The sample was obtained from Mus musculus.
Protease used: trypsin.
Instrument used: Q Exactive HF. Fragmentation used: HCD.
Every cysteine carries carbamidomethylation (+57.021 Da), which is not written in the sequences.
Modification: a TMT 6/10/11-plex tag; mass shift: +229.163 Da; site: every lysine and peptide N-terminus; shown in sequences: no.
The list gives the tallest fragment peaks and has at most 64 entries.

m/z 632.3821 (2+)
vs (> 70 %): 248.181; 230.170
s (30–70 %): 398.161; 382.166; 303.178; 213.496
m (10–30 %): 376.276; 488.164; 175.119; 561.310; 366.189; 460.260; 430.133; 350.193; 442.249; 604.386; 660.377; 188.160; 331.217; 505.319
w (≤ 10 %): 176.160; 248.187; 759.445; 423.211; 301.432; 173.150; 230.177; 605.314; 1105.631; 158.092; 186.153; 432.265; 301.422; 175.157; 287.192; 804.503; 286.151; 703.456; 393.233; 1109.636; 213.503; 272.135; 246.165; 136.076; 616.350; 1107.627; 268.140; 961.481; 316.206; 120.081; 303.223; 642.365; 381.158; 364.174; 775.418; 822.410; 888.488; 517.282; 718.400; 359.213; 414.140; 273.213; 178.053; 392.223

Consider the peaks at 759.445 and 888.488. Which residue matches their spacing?
The peaks are 129.043 apart, matching glutamate (E) with residue mass 129.043.

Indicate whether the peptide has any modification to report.
No, none.

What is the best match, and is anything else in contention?
TETVVEK
Confidence in the match: almost certain

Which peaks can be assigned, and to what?
376.276: y1; 505.319: y2; 604.386: y3; 703.456: y4; 804.503: y5; 331.217: b1; 460.260: b2; 561.310: b3; 660.377: b4; 759.445: b5; 888.488: b6; 442.249: b2-H2O; 642.365: b4-H2O; 303.223: a1; 432.265: a2; 230.170: cleaved tag

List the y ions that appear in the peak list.
y1, y2, y3, y4 and y5.

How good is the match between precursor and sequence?
From the calculated m/z, 632.3817, an error of +0.7 ppm follows.

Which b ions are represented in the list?
b1, b2, b3, b4, b5 and b6.